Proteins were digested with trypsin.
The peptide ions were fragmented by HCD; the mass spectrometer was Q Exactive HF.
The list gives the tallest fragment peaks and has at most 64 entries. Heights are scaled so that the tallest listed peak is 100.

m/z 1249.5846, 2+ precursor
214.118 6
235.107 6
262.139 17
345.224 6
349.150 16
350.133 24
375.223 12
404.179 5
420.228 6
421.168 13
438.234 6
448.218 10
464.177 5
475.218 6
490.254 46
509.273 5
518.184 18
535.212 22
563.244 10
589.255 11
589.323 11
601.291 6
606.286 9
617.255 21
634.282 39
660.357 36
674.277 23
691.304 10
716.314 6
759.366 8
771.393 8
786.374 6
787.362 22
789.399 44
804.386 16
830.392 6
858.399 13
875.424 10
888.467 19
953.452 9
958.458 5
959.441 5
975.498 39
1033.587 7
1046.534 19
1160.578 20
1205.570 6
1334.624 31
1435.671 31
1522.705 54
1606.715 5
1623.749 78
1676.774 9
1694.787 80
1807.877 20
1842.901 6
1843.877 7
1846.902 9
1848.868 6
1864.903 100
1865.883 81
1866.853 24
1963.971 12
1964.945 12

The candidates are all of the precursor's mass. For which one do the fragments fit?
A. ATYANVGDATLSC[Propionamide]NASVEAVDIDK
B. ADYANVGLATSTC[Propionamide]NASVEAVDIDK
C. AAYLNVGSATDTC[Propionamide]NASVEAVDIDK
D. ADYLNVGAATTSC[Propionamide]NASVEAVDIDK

(B)

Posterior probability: 90%
Assignments: 262.139 y2, 375.223 y3, 490.254 y4, 589.323 y5, 660.357 y6, 789.399 y7, 888.467 y8, 975.498 y9, 1046.534 y10, 1160.578 y11, 1334.624 y12, 1435.671 y13, 1522.705 y14, 1623.749 y15, 1694.787 y16, 1807.877 y17, 1864.903 y18, 1963.971 y19, 350.133 b3, 421.168 b4, 535.212 b5, 634.282 b6, 691.304 b7, 804.386 b8, 875.424 b9, 771.393 y7-H2O, 1606.715 y15-NH3, 1676.774 y16-H2O, 518.184 b5-NH3, 617.255 b6-NH3, 674.277 b7-NH3, 786.374 b8-H2O, 787.362 b8-NH3, 858.399 b9-NH3, 958.458 b10-H2O, 959.441 b10-NH3, 606.286 a6, 214.118 int. NV, 235.107 int. YA, 349.150 int. YAN, 448.218 int. YANV, 464.177 int. DYAN